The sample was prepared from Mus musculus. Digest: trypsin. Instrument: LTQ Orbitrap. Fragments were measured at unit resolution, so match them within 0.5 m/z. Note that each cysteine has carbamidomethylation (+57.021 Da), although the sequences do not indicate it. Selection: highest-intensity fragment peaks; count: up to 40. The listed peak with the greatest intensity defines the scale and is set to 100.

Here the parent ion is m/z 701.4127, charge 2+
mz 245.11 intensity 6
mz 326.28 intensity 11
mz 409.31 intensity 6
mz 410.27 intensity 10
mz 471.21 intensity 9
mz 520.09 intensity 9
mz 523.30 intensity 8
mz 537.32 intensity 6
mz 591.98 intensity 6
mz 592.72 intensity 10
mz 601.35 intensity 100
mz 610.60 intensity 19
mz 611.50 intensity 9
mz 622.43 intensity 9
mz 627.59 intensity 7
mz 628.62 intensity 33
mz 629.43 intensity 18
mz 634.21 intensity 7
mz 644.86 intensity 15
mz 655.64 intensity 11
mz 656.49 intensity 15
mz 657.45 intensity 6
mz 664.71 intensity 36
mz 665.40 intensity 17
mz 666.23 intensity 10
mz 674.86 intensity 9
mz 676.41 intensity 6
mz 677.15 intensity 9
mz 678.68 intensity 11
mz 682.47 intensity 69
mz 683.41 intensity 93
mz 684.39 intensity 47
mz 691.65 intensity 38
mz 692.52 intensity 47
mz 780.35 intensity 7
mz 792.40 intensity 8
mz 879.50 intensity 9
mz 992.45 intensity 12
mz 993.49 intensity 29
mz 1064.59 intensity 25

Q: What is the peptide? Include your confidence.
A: LSHANSAVVLSAVK[Label:13C(6)]
Reliability: almost certain, 99%

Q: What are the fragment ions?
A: [(409.31, "b4+"), (410.27, "y4+"), (523.30, "y5+ or b5+"), (601.35, "y12++"), (622.43, "y6+"), (644.86, "y13++"), (692.52, "precursor-H2O++"), (780.35, "b8+"), (792.40, "y8+"), (879.50, "y9+"), (992.45, "b10+"), (993.49, "y10+"), (1064.59, "y11+")]

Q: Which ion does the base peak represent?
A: The ion at m/z 601.35 is y12++, corresponding to the last 12 residues (HANSAVVLSAVK), charge 2+.